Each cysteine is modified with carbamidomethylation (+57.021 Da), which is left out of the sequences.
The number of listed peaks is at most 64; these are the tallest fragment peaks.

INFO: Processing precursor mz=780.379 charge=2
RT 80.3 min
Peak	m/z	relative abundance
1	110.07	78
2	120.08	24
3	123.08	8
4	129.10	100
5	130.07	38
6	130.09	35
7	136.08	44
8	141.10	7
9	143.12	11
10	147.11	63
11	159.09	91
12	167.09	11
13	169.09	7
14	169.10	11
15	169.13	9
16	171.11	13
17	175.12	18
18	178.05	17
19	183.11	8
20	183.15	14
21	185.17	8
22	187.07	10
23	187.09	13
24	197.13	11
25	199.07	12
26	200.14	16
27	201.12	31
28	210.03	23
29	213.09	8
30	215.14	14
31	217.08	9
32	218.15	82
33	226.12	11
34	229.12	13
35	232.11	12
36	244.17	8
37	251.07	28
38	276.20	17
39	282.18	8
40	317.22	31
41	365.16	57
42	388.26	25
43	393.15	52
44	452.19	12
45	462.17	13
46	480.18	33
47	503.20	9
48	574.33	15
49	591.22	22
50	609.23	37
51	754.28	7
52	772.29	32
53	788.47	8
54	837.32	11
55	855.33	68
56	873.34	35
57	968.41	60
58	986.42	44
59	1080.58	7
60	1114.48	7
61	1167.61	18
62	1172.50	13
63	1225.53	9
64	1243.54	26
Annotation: 147.11: y1 +K | 218.15: y2 +A | 317.22: y3 +V | 388.26: y4 +A | 574.33: y5 +W | 788.47: y7 +TL | 1080.58: y9 +EY | 1167.61: y10 +S | 199.07: b2 +TN[-17.0265] | 393.15: b4 +GH | 480.18: b5 +S | 609.23: b6 +E | 772.29: b7 +Y | 873.34: b8 +T | 986.42: b9 +L | 1172.50: b10 +W | 1243.54: b11 +A | 129.10: y1-H2O | 130.09: y1-NH3 | 200.14: y2-H2O | 201.12: y2-NH3 | 462.17: b5-H2O | 591.22: b6-H2O | 754.28: b7-H2O | 855.33: b8-H2O | 968.41: b9-H2O | 1225.53: b11-H2O | 365.16: a4 | 452.19: a5 | 143.12: internal-AV-CO | 171.11: internal-AV | 197.13: internal-TL-H2O | 215.14: internal-TL | 217.08: internal-SE | 110.07: imm. H | 136.08: imm. Y | 159.09: imm. W
Interpretation: TN[-17.0265]GHSEYTLWAVAK (0.70)

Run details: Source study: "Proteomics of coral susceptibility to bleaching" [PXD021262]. The sample: organism: Montipora capitata; material: coral tissue and skeletal matrix. The protein sample was treated with trypsin for digestion. Instrument: Q Exactive (fragmentation by HCD).